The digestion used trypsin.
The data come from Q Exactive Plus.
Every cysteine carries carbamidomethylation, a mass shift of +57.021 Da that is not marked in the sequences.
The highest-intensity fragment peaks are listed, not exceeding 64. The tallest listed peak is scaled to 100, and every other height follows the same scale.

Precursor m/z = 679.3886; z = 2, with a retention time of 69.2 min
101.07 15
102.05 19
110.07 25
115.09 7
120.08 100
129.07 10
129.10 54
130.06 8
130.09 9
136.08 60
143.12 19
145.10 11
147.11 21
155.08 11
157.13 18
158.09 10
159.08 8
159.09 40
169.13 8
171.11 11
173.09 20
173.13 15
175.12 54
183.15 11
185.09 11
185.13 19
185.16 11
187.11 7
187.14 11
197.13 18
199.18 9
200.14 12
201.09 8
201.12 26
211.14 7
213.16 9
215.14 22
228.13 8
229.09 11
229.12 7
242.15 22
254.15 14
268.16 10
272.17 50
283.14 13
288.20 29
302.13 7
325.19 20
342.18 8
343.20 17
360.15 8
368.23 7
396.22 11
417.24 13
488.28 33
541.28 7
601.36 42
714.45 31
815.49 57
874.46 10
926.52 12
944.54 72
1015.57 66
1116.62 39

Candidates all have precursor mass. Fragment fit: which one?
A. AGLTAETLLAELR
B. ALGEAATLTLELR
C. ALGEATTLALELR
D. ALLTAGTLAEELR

Final answer: A, AGLTAETLLAELR.

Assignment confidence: secure
Labelled peaks: 175.12 y1, 288.20 y2, 417.24 y3, 488.28 y4, 601.36 y5, 714.45 y6, 815.49 y7, 944.54 y8, 1015.57 y9, 1116.62 y10, 129.07 b2, 242.15 b3, 343.20 b4, 158.09 y1-NH3, 926.52 y8-H2O, 325.19 b4-H2O, 396.22 b5-H2O, 101.07 a2, 143.12 internal GL-CO, 145.10 internal TA-CO, 155.08 internal TA-H2O, 157.13 internal LA-CO, 171.11 internal GL, 173.09 internal TA, 185.13 internal LA, 187.14 internal LT-CO, 197.13 internal LT-H2O, 201.09 internal AE, 215.14 internal LT, 302.13 internal TAE, 102.05 imm E